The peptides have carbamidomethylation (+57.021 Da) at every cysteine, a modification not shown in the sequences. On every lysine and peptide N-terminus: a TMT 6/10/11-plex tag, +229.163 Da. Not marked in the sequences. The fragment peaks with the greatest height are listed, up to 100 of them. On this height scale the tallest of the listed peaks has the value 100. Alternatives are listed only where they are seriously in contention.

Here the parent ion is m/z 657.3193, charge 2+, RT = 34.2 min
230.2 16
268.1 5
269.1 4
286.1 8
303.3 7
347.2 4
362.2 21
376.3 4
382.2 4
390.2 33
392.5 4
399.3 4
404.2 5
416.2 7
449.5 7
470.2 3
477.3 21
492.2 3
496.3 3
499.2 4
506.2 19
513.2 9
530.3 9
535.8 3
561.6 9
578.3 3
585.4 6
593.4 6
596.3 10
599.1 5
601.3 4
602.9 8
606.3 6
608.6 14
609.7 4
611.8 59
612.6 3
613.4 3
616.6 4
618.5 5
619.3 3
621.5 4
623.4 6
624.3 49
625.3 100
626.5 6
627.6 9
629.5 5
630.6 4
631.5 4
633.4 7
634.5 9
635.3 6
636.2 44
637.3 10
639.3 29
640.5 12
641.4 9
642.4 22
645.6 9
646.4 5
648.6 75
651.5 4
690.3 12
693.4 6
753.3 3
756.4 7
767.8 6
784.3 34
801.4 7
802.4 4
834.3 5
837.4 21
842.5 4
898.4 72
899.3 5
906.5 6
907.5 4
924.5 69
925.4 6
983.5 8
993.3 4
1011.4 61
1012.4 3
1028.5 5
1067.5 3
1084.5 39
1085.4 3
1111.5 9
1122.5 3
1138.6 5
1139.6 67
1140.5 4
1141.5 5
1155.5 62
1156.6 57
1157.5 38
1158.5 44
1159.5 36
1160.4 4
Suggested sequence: CSFCNLQR
Assignment confidence: near certain, 99%
Modifications: only the fixed ones; Precursor mass error: +1.6 ppm; Explained intensity: 42%; Bonds covered: 7 of 7; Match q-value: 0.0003; Precursor neutral mass: 1312.624 Da; Order not shown by the fragments: none
Peak identities:
- y2-NH3+, 286.1
- y2+, 303.3
- a1+, 362.2
- b1+, 390.2
- y3-NH3+, 399.3
- y3+, 416.2
- b2+, 477.3
- y4-NH3+, 513.2
- y4+, 530.3
- a3+, 596.3
- b3-H2O+, 606.3
- b3+, 624.3
- prec-H2O++, 648.6
- y5+, 690.3
- b4+, 784.3
- y6+, 837.4
- b5+, 898.4
- b5+ 13C, 899.3
- y7-H2O+, 906.5
- y7+, 924.5
- y7+ 13C, 925.4
- a6+, 983.5
- b6+, 1011.4
- b6+ 13C, 1012.4
- b7-NH3+, 1122.5
- b7+, 1139.6
- b7+ 13C, 1140.5

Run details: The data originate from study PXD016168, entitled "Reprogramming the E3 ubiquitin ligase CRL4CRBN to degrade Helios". Taxonomy: Homo sapiens. Experimental condition: run type: fraction series; strain: Jurkat; material: cells; health: T-cell acute lymphoblastic leukemia cell line; time: 4 hours; tmt channels: vehicle (DMSO) x3, ALV1 1 µM, ALV2 1 µM; fraction: 7. The protease here was trypsin. How were the spectra acquired? On Orbitrap Fusion Lumos, using CID. The fragment scans are low resolution (about ±0.5 m/z).